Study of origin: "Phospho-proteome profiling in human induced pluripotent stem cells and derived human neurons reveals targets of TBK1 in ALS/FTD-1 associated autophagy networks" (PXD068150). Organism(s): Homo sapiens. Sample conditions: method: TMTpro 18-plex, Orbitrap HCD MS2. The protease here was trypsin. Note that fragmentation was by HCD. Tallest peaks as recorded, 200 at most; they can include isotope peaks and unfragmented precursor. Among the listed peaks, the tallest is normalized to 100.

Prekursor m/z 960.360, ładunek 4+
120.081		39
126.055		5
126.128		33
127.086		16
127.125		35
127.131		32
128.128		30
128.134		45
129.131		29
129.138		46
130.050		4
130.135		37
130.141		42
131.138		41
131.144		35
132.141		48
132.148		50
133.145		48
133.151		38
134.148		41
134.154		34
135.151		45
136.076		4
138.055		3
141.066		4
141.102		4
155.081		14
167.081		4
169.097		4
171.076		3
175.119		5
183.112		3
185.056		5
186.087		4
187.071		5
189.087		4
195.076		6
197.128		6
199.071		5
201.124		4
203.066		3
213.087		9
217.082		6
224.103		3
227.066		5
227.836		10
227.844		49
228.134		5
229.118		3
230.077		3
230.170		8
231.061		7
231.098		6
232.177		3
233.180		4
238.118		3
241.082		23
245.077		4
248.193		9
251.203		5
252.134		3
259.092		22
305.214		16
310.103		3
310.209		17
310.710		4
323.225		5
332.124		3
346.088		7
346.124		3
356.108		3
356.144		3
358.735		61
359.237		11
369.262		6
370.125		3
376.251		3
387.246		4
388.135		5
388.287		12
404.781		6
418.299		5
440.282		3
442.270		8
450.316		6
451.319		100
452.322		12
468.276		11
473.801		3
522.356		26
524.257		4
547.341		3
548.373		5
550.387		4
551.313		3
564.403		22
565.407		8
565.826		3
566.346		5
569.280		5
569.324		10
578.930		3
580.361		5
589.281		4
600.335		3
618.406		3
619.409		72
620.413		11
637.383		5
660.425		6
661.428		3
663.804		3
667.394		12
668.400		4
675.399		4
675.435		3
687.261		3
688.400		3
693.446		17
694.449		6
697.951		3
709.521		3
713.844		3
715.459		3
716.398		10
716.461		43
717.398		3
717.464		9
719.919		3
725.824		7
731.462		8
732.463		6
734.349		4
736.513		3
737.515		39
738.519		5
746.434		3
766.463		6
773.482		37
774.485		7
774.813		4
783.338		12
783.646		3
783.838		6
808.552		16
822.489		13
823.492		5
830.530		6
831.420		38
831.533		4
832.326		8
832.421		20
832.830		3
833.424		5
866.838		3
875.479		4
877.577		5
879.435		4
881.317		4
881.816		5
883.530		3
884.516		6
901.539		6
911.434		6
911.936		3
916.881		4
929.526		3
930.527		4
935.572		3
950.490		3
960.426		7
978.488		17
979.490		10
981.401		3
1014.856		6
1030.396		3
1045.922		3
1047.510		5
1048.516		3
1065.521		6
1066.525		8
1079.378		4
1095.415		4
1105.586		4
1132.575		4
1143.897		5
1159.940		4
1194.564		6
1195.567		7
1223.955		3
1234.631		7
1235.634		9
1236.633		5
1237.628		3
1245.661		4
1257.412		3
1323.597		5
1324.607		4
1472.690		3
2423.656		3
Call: [TMTpro]-K[TMTpro]AAM[Oxidation]K[TMTpro]PK[TMTpro]PLSVLK[TMTpro]SLEEK[TMTpro]
Match probability: 40%
Marked peaks: 126.13 = reporter ion, 127.13 = reporter ion, 127.13 = reporter ion, 128.13 = reporter ion, 128.13 = reporter ion, 129.13 = reporter ion, 129.14 = reporter ion, 130.14 = reporter ion, 130.14 = reporter ion, 131.14 = reporter ion, 131.14 = reporter ion, 132.14 = reporter ion, 132.15 = reporter ion, 133.15 = reporter ion, 133.15 = reporter ion, 134.15 = reporter ion, 134.15 = reporter ion, 135.15 = reporter ion, 305.21 = intact tag, 369.26 = b1++, 404.78 = b2++, 451.32 = y1+, 452.32 = y1+ isotope, 580.36 = y2+, 709.52 = a1+, 737.52 = b1+, 738.52 = b1+ isotope, 808.55 = b2+, 822.49 = y4+, 823.49 = y4+ isotope
Probable second peptide in the scan: [TMTpro]-YTFDFSEEEDDDADDDDDDNNDLEELK[TMTpro] [z=4] - 564.40 = y2+, 569.32 = b2+, 693.45 = y3+, 831.42 = b4+, 935.57 = y5+, 978.49 = b5+, 1065.52 = b6+, 1194.56 = b7+, 1323.60 = b8+